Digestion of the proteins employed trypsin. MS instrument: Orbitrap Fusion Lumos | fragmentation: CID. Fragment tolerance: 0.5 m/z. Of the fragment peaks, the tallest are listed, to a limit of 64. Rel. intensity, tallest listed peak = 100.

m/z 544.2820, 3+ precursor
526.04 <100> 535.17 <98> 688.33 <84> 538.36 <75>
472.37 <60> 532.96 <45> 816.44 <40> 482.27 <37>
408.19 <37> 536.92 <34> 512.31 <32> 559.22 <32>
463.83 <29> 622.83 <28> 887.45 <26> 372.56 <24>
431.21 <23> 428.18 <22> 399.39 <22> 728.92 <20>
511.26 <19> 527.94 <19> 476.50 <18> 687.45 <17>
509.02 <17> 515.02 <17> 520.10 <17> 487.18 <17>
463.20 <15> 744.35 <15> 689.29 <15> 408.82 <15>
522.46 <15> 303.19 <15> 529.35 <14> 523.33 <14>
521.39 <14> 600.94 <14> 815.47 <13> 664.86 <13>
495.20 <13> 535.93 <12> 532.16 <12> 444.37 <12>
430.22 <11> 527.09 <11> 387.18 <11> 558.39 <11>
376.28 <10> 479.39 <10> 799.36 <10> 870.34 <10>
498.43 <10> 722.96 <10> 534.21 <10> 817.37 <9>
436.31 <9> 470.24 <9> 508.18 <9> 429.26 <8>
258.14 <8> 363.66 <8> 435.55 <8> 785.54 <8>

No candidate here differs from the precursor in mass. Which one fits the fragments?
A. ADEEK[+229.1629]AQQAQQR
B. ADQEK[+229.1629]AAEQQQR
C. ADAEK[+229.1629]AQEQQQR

The peptide is ADAEK[+229.1629]AQEQQQR (C).

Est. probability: 99%
Matched peaks: 258.14 is b3, 303.19 is y2, 387.18 is b4, 408.19 is b6^2, 431.21 is y3, 444.37 is y7^2, 472.37 is b7^2, 482.27 is y10^3, 536.92 is b8^2, 538.36 is precursor-18^3, 559.22 is y4, 600.94 is b9^2, 622.83 is y8^2, 664.86 is b10^2, 687.45 is y9^2, 688.33 is y5, 689.29 is y5+i, 722.96 is y10^2, 728.92 is b11^2, 744.35 is b5, 815.47 is b6, 816.44 is y6, 817.37 is y6+i, 887.45 is y7